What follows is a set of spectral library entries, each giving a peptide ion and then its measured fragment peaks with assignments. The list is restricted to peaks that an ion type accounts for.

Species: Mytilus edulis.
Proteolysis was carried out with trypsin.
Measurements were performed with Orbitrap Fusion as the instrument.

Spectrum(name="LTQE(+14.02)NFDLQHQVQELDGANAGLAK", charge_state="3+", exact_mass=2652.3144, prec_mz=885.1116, peak_mz=[187.145, 197.129, 215.140, 218.151, 230.115, 244.131, 266.126, 272.124, 325.189, 343.199, 365.192, 388.258, 459.294, 486.260, 493.254, 573.338, 583.279, 644.376, 701.396, 775.901, 816.425, 831.414, 896.466, 929.508, 953.990, 954.492, 1027.513, 1058.552, 1075.549, 1076.035, 1084.544, 1147.556, 1156.071, 1156.575, 1169.583, 1186.611, 1211.590, 1220.110, 1285.676, 1413.731, 1550.792, 1551.786], intensity=[3381, 2446, 1637, 2624, 2920, 1096, 1025, 1463, 2993, 1500, 1089, 2568, 2575, 1377, 1016, 3300, 931, 1406, 9379, 2959, 9999, 1482, 1388, 5556, 2114, 3161, 3025, 4790, 948, 1847, 3742, 1438, 3913, 7221, 3376, 4533, 2966, 954, 4189, 1918, 1311, 1819], assignment=["a(2)", "b(2)-18", "b(2)", "y(2)", "int(TQ)", "int(QE(+14.02)-28)", "int(QH)", "int(QE(+14.02))", "b(3)-18", "b(3)", "int(HQV)", "y(4)", "y(5)", "b(4)", "int(QHQV)", "y(6)", "b(5)-17", "y(7)", "y(8)", "y(15)^2", "y(9)", "y(16)-17^2", "y(17)^2", "y(10)", "y(18)^2", "y(18)^2 iso1", "y(19)^2", "y(11)", "y(20)-18^2", "y(20)-17^2", "y(20)^2", "y(21)-17^2", "y(21)^2", "y(21)^2 iso1", "y(12)-17", "y(12)", "y(22)-17^2", "y(22)^2", "y(13)", "y(14)", "y(15)", "y(15) iso1"])
Assignment confidence: 90%

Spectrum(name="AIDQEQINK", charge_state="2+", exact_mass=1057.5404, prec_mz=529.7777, peak_mz=[102.055, 129.103, 130.086, 147.114, 157.134, 185.129, 244.094, 244.129, 261.158, 300.159, 371.201, 373.139, 374.243, 386.172, 485.280, 501.199, 502.305, 631.349, 742.384, 759.407, 857.404, 874.438], intensity=[204, 1098, 348, 608, 9999, 1653, 1030, 362, 2031, 558, 354, 467, 871, 449, 354, 1116, 782, 1305, 1063, 1232, 578, 5693], assignment=["E immonium", "y(1)-18", "y(1)-17", "y(1)", "a(2)", "b(2)", "int(DQ)", "y(2)-17", "y(2)", "b(3)", "y(6)-18^2", "int(DQE)", "y(3)", "int(QEQ)", "y(4)-17", "int(DQEQ)", "y(4)", "y(5)", "y(6)-17", "y(6)", "y(7)-17", "y(7)"])
Assignment confidence: 99%